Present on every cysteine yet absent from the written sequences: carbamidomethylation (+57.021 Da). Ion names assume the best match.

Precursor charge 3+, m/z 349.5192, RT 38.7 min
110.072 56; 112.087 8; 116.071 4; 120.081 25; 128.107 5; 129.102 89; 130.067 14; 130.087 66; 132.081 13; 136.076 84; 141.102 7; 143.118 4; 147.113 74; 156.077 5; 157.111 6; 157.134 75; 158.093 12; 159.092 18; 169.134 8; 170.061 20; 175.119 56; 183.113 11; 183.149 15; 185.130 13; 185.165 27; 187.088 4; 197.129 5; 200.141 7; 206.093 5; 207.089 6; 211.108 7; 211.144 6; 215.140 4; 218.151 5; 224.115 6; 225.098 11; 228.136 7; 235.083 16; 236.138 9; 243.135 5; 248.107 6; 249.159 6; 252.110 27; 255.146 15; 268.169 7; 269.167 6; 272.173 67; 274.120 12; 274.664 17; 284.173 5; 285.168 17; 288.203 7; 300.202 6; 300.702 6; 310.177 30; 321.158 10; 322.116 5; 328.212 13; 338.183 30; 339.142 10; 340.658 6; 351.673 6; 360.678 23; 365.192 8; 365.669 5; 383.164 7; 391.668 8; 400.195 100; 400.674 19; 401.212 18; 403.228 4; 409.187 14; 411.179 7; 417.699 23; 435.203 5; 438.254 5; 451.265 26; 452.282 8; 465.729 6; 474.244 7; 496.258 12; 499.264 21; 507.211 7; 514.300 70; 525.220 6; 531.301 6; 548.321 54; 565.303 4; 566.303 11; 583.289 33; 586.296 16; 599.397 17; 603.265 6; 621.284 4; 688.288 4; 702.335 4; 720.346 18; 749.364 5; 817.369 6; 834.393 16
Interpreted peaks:
y1-H2O: 129.102
imm(Y): 136.076
y1: 147.113
y1-NH3: 130.087
imm(H): 110.072
y4: 583.289
y2: 310.177
a2: 185.165
y5++: 360.678
y6++: 417.699
y5: 720.346
imm(W): 159.092
y6: 834.393
y6-NH3++: 409.187
y3: 496.258
int NHS: 339.142
int INH: 365.192
y7++: 474.244
int HSW: 411.179
y7-NH3++: 465.729
y5-H2O++: 351.673
y6-NH3: 817.369
int NHSW: 525.220
y5-H2O: 702.335
Putative IDs: {"VINHSWYK": "confident, 99%"}
Elemental formula: C50H71N13O12; Mass error: +1.2 ppm; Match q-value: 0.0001; Protein: 5-formyltetrahydrofolate cyclo-ligase (A0A8R2M4S6); Order taken from the database: none

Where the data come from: Sampled organism(s): Bombyx mori. The sample: material: whole animal; time: pupa, day 3 post-pupation; stage: pupa. Proteolytic enzyme: trypsin. Mass spectrometer Orbitrap Exploris 480, fragmentation HCD.